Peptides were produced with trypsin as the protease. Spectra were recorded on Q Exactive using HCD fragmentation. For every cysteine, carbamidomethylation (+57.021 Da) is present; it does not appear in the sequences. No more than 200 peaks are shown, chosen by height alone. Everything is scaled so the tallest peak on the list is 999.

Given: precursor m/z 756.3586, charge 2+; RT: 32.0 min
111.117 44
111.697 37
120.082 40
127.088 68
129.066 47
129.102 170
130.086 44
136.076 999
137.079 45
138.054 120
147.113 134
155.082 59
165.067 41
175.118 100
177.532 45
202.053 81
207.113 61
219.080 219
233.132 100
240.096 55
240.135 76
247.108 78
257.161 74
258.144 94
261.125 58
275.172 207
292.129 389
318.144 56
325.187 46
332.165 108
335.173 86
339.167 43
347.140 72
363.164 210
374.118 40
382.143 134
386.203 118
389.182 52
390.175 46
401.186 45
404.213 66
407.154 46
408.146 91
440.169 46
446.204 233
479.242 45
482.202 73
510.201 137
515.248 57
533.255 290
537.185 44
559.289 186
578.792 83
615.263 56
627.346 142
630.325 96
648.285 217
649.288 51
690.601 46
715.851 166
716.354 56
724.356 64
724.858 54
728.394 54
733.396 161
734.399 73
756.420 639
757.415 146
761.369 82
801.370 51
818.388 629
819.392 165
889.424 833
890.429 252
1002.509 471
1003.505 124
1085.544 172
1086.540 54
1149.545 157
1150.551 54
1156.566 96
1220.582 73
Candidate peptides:
  GAYAM(ox)IAGLDEEQK	near certain, 99%
Theoretical neutral mass: 1510.6974 Da
Precursor error: +3.5 ppm
Explained intensity: 71%
Bonds covered: 12 of 13
Fragment assignments:
147.113	y1
275.172	y2
404.213	y3
533.255	y4
648.285	y5
761.369	y6
818.388	y7
889.424	y8
1002.509	y9
1149.545	y10
1220.582	y11
129.066	b2
292.129	b3
363.164	b4
510.201	b5
129.102	y1-H2O
130.086	y1-NH3
257.161	y2-H2O
258.144	y2-NH3
386.203	y3-H2O
515.248	y4-H2O
801.370	y7-NH3
401.186	y7-NH3(2+)
1085.544	y10-CH4SO
446.204	b5-CH4SO
559.289	b6-CH4SO
630.325	b7-CH4SO
335.173	a4
724.356	parent-CH4SO(2+)
219.080	int(AM(ox))
233.132	int(M(ox)I-CO)
261.125	int(M(ox)I)
332.165	int(AM(ox)I)
374.118	int(DEE)
382.143	int(YAM(ox))
389.182	int(M(ox)IAG)
136.076	imm Y
137.079	imm Y iso1
649.288	y5 iso1
724.858	parent-CH4SO(2+) iso1
819.392	y7 iso1
890.429	y8 iso1
1003.505	y9 iso1
1086.540	y10-CH4SO iso1
1150.551	y10 iso1